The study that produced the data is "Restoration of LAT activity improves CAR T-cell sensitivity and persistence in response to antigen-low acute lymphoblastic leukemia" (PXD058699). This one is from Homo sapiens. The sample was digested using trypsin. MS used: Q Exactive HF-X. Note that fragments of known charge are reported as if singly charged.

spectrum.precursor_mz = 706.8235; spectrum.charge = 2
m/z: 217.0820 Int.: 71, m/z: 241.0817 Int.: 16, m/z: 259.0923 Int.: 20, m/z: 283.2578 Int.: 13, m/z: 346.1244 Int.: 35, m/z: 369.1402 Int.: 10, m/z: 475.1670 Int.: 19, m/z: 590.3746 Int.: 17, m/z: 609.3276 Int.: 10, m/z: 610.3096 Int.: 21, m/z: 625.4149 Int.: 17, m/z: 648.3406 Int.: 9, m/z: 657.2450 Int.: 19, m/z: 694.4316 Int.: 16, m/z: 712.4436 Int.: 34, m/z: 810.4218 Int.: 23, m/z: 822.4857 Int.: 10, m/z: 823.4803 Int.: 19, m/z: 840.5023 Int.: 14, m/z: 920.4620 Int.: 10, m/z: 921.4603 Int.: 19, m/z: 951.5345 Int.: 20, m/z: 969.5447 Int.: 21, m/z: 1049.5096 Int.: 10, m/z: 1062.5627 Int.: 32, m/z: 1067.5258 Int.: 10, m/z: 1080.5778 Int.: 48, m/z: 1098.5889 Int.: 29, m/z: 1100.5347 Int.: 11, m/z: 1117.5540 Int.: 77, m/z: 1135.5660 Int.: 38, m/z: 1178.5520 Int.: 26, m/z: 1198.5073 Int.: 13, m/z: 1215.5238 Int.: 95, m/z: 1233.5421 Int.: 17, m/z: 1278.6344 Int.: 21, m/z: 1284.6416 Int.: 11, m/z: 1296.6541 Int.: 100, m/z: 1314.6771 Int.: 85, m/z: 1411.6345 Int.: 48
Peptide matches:
1. SEEEQSSS[+79.9663]SVK[+4.0251]K[+4.0251] - outside chance, 35%
2. SEEEQSSSS[+79.9663]VK[+4.0251]K[+4.0251] - outside chance, 35%
3. SEEEQSS[+79.9663]SSVK[+4.0251]K[+4.0251] - outside chance, 25%
Same sequence; the site is what is uncertain.
From protein: Heterogeneous nuclear ribonucleoproteins C1/C2 (HNRNPC, P07910); Residues: 233-244; Organism: Homo sapiens; Observed mass: 1411.632 Da
Peak annotations for the leading candidate: b2 (217.0820) | y2 (283.2578) | b3 (346.1244) | b4 (475.1670) | y6-H3PO4 (625.4149) | y7-H3PO4 (712.4436) | y7 (810.4218) | y8-H3PO4 (840.5023) | y8-H2O (920.4620) | y8-NH3 (921.4603) | y9-H3PO4 (969.5447) | y9-H2O (1049.5096) | y9 (1067.5258) | y10-H3PO4 (1098.5889) | y10-H2O (1178.5520)